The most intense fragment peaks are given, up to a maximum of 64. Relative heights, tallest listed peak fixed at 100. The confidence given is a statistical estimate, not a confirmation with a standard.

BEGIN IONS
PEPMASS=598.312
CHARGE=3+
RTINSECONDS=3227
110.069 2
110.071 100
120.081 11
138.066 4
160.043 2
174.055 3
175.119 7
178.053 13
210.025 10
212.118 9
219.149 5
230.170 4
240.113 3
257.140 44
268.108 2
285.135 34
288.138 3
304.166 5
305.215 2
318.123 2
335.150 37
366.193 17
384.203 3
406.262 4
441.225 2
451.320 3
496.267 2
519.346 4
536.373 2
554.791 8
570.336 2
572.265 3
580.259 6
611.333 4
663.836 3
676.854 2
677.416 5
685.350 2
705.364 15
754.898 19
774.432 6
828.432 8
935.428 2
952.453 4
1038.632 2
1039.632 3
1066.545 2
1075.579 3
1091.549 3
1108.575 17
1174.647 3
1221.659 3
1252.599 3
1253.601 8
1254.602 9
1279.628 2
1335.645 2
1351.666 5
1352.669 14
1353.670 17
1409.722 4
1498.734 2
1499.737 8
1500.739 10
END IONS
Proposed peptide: HFVGMLPEK[TMTpro]DC[Carbamidomethyl]R, 99%
Elemental formula: C72[13C]7H126N20[15N]2O21S2 | Monoisotopic mass: 1791.9085 Da | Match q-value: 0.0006 | Stretches of unproven order: P7-D10
Peak assignments: 110.071 -> imm H; 120.081 -> imm F; 175.119 -> y1; 257.140 -> a2; 285.135 -> b2; 288.138 -> VGM internal; 304.166 -> FVG internal; 305.215 -> whole tag; 318.123 -> y2-17; 335.150 -> y2; 366.193 -> b3-18; 384.203 -> b3; 441.225 -> b4; 554.791 -> y6^2+; 572.265 -> b5; 611.333 -> y7^2+; 676.854 -> y8^2+; 685.350 -> b6; 705.364 -> y9^2+; 754.898 -> y10^2+; 774.432 -> PEK[TMTpro]D internal; 828.432 -> y11^2+; 1091.549 -> y6-17; 1108.575 -> y6; 1221.659 -> y7; 1409.722 -> y9

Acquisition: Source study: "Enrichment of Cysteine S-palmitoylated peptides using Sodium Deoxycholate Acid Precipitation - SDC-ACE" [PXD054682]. The study's record names Acyrthosiphon pisum and Mus musculus. Carbonate membrane enrichment, NEM blocking of free cysteines, Lys-C/trypsin digestion, TMTpro labelling, SDC acid precipitation, DTT de-palmitoylation and iodoacetamide alkylation, high-pH RP fractionation into 20 fractions; nanoLC C18, Orbitrap Exploris 480, HCD. Recorded for this sample: material: tissue membrane protein fraction (pooled TMT mix of six tissues); tmt channels: kidney, heart, brain, liver, brown adipose tissue, white adipose tissue (2 replicates each), tissue mixture; extract: SDC-ACE enriched de-palmitoylated peptides; method: TMTpro labelling, high pH RP fractionation, Orbitrap Exploris 480, HCD; fraction: high pH fraction 04. Proteins were digested with trypsin. Tandem mass spectra were obtained by HCD.